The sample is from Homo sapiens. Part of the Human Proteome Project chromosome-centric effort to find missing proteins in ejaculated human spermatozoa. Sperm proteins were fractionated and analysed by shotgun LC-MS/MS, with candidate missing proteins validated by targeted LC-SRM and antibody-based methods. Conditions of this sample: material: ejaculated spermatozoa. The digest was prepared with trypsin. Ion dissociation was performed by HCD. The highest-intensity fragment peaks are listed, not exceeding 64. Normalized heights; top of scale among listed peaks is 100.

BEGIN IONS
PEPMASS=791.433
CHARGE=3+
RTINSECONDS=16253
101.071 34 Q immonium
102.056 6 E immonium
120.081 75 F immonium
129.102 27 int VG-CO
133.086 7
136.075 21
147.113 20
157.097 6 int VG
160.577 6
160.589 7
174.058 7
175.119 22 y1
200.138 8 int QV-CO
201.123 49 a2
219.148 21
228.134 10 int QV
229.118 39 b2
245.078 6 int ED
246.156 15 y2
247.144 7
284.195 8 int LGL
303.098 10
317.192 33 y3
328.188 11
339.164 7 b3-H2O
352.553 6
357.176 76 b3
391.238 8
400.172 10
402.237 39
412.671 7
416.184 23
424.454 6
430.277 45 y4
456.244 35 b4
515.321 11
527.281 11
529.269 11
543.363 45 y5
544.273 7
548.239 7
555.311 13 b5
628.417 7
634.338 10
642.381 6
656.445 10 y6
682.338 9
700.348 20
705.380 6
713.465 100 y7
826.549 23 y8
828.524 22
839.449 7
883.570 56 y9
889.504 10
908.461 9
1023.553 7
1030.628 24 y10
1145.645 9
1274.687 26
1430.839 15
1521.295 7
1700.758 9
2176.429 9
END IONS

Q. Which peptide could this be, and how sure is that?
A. DLQVVSSNVGVEDFGLGLLLAAR - 99%

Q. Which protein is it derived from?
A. Succinyl-CoA:3-ketoacid coenzyme A transferase 2, mitochondrial (OXCT2, Q9BYC2), residues 84 to 106.

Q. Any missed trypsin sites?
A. No missed sites.

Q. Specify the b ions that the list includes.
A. b2, b3, b4 and b5.